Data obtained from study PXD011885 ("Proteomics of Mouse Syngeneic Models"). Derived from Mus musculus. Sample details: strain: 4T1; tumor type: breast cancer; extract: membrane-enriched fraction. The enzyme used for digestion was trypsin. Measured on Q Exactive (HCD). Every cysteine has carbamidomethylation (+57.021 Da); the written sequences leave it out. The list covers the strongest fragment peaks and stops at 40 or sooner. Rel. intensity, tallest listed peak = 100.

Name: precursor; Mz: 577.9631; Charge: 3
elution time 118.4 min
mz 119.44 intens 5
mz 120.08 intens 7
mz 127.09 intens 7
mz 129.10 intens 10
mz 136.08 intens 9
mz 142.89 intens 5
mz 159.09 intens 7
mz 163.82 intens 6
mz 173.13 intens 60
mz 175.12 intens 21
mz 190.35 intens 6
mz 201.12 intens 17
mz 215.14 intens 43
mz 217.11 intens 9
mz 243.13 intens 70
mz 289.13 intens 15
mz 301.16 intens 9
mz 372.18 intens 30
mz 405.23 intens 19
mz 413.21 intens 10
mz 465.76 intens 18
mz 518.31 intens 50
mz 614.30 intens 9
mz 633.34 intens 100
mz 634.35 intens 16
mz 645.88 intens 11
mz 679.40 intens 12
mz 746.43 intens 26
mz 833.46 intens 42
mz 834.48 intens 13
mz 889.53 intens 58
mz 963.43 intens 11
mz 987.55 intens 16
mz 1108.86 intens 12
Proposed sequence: IELEEMGPSLDLVMR 99%
Mods: none
Formula: C74H126N18O25S2
Monoisotopic mass: 1730.8583 Da
Mass error: +5.3 ppm
Matched intensity: 72%
Cleavages seen: 10 of 14
Protein match: Ribosome production factor 2 homolog (Rpf2, Q9JJ80)
Residues: 212-226
Taxon: Mus musculus
Observed mass: 1730.867 Da
Order not fixed by the main ion series: I1-E2, L3-E5, V13-M14
Fragment ions: int(SL-CO) 173.13 | y1 175.12 | int(SL) 201.12 | a2 215.14 | b2 243.13 | y2-NH3 289.13 | int(ELE) 372.18 | y3 405.23 | int(PSLD) 413.21 | y8^2 465.76 | y4 518.31 | b5 614.30 | y5 633.34 | y6 746.43 | y7 833.46 | y9 987.55